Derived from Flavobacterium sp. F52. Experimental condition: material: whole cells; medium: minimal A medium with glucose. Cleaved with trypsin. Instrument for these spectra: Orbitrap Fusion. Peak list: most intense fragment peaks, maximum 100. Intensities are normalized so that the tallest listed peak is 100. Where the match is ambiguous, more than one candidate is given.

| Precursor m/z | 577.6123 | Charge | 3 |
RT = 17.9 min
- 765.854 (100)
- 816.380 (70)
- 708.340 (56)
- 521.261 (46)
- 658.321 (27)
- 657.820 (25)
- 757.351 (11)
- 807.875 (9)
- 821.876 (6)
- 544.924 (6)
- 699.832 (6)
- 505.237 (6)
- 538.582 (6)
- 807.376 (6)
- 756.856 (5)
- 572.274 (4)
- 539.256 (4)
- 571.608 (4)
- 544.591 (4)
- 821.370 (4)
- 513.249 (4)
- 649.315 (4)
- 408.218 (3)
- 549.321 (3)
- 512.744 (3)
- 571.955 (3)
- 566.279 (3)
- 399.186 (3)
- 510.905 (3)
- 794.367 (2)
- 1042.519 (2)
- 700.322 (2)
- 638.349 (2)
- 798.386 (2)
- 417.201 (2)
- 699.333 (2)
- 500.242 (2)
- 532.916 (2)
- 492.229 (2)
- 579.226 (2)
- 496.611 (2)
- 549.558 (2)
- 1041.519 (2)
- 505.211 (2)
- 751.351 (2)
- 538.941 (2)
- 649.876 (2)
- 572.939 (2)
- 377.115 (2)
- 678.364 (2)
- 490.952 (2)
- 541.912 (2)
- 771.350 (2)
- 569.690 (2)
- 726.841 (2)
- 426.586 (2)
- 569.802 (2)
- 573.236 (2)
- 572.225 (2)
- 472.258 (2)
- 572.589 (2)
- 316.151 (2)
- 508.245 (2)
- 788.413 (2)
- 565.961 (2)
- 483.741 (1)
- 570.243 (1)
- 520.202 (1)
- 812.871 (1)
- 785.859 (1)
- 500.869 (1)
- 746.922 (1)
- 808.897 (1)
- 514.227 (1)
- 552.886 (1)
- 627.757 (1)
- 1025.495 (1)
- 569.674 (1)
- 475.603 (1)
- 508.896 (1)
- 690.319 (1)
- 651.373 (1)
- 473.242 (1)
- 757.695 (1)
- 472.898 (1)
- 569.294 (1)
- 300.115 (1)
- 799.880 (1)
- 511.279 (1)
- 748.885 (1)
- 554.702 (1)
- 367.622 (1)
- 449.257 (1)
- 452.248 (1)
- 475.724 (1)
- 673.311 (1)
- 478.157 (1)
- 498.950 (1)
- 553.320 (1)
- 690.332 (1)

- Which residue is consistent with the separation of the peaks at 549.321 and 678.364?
  The two peaks differ by 129.043; this matches glutamate (E), residue mass 129.043.

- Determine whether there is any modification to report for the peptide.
  Yes, the peptide has carbamidomethylation on C5.

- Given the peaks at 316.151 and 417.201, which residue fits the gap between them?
  The match is threonine (T): gap 101.050, residue mass 101.048.

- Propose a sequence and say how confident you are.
  #1 VTDTC[+57.0215]IPEHEAFRR (0.99)

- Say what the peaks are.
  765.85 y_12 2+, 816.38 y_13 2+, 708.34 y_11 2+, 521.26 y_8 2+, 658.32 y_10 2+ isotope, 657.82 y_10 2+, 757.35 y_12-NH3 2+, 807.88 y_13-NH3 2+, 544.92 y_13 3+ isotope, 699.83 y_11-NH3 2+, 807.38 y_13-H2O 2+, 756.86 y_12-H2O 2+, 571.61 p-H2O 3+, 544.59 y_13 3+, 513.25 y_8-NH3 2+ isotope, 649.32 y_10-NH3 2+, 408.22 y_6 2+, 549.32 y_4, 512.74 y_8-NH3 2+, 399.19 b_4-H2O, 510.91 y_12 3+, 1042.52 y_8 isotope, 798.39 y_6-NH3, 417.20 b_4, 699.33 y_11-H2O 2+, 1041.52 y_8, 678.36 y_5, 316.15 b_3, 690.32 b_6, 569.29 y_9-NH3 2+, 478.16 TDTC[+57.0215] internal